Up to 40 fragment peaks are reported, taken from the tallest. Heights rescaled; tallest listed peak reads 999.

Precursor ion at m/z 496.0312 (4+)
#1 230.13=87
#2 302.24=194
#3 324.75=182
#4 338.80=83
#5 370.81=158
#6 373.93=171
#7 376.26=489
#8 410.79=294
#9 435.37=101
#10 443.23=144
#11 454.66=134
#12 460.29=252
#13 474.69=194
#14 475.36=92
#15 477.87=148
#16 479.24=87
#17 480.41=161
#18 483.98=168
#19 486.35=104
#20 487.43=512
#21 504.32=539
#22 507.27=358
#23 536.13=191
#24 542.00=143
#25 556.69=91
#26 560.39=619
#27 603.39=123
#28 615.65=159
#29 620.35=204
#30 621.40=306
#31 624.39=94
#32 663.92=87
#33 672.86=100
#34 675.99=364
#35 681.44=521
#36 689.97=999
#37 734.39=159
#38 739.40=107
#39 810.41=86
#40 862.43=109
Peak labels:
- y1 +K(tmt), 376.26
- y2 +Q, 504.32
- y3 +V, 603.39
- y3 2+, 302.24
- y4 2+ +H, 370.81
- y5 2+ +E, 435.37
- y7 2+ +HI, 560.39
- y8 2+ +Q, 624.39
- y9 2+ +N, 681.44
- b2 +(tmt)-NY, 507.27
- b3 +L, 620.35
- b4 +N, 734.39
- b5 +Q, 862.43
- b7 2+ +HI, 556.69
- b8 2+ +E, 621.40
- b9 2+ +H, 689.97
- b10 2+ +V, 739.40
- y2-H2O, 486.35
- a2, 479.24
Proposed sequence: (tmt)-NYLNQHIEHVQK(tmt)
Confidence: 0.99
Modifications: a TMT 6/10/11-plex tag on the N-terminus and a TMT 6/10/11-plex tag on K12
Elemental formula: C83[13C]8H143N23[15N]2O24
Monoisotopic mass: 1980.0947 Da
Mass error: +0.5 ppm
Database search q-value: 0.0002
Protein: DNA excision repair protein ERCC-5 (ERCC5, P28715)
Protein positions: 241-252
Observed mass: 1980.096 Da
Order not fixed by the main ion series: N1-Y2, H6-I7

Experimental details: The origin of the sample is Homo sapiens. Experimental condition: run type: fraction series; strain: Jurkat; material: cells; health: T-cell acute lymphoblastic leukemia cell line; time: 4 hours; tmt channels: vehicle (DMSO) x3, ALV1 1 µM, ALV2 1 µM; fraction: 5. The proteins underwent trypsin digestion. Spectra from Orbitrap Fusion Lumos, fragmentation method CID. Expect fragment mass errors of up to 0.5 m/z.